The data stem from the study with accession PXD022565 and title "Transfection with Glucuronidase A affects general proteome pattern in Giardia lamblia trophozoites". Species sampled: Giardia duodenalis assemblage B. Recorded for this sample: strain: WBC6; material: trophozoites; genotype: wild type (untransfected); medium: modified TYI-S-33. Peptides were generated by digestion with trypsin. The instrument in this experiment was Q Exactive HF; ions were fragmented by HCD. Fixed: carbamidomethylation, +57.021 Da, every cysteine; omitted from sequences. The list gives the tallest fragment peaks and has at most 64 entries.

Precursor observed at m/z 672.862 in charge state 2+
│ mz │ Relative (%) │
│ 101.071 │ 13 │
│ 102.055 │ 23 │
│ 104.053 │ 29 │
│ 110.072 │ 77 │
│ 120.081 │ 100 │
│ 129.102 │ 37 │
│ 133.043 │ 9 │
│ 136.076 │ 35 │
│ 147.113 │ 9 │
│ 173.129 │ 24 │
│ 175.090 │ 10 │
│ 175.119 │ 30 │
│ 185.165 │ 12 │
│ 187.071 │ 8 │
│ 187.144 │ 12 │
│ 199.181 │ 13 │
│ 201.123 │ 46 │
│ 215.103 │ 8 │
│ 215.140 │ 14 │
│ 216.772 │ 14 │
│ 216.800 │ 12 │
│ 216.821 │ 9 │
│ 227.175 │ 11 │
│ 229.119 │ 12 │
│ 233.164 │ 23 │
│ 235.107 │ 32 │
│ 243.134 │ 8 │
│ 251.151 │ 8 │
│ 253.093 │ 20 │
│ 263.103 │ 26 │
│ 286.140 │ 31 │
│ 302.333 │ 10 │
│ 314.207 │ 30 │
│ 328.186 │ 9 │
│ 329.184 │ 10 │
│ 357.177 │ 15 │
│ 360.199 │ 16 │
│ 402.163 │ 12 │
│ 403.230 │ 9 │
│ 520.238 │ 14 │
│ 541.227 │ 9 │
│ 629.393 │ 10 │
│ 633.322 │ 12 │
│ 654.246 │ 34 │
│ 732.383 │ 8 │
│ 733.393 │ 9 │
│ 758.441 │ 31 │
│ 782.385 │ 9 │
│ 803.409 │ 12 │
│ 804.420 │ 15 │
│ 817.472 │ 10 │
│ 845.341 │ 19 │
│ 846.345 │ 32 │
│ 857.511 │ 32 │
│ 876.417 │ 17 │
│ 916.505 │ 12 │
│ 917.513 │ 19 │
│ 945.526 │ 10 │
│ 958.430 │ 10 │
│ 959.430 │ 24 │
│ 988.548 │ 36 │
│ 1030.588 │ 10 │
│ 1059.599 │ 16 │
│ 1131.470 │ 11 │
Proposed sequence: GDLAMVELLLDR
Reliability: very high
Modifications: none
Elemental formula: C58H101N15O19S
Share of listed intensity explained: 21%
Bond coverage: 7 of 11
Measured neutral mass: 1343.709 Da
Stretches of unproven order: G1-L3, L10-D11
Identified fragments: imm(E) 102.055, imm(M) 104.053, y1 175.119, b3 286.140, a4 329.184, b4 357.177, y3 403.230, y5 629.393, y6 758.441, y7 857.511, y8 988.548